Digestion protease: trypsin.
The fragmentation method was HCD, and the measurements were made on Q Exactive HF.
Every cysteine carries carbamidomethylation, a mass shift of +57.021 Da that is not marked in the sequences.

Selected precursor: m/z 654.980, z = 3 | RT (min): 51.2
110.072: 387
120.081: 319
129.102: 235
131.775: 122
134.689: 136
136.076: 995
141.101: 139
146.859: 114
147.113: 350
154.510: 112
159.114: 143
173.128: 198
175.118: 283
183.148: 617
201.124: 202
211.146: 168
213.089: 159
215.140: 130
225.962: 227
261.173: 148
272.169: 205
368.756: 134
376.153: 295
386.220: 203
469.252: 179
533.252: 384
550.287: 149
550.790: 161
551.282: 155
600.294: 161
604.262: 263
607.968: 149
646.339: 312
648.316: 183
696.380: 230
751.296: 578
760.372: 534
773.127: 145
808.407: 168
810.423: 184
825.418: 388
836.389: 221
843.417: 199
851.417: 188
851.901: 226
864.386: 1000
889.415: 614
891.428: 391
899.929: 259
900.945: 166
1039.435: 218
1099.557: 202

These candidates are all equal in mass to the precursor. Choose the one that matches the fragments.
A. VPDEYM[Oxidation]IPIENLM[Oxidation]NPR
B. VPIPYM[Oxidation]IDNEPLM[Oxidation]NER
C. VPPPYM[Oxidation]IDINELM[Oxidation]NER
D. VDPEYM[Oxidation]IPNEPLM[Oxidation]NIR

The answer is VPDEYM[Oxidation]IPIENLM[Oxidation]NPR, option A. b and y ions matched in the spectrum: 12 for A, 1 for B, 1 for C and 6 for D.

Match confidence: 0.99
Annotated peaks: 136.076 is imm Y | 175.118 is y1+ | 183.148 is int. IP-CO | 211.146 is int. IP | 213.089 is int. PD | 272.169 is y2+ | 386.220 is y3+ | 469.252 is y4-CH4SO+ | 533.252 is y4+ | 550.287 is y9++ | 550.790 is y9++ 13C | 604.262 is b5+ | 646.339 is y5+ | 696.380 is y6-CH4SO+ | 751.296 is b6+ | 760.372 is y6+ | 825.418 is y7-CH4SO+ | 836.389 is a7+ | 864.386 is b7+ | 889.415 is y7+ | 1099.557 is y9+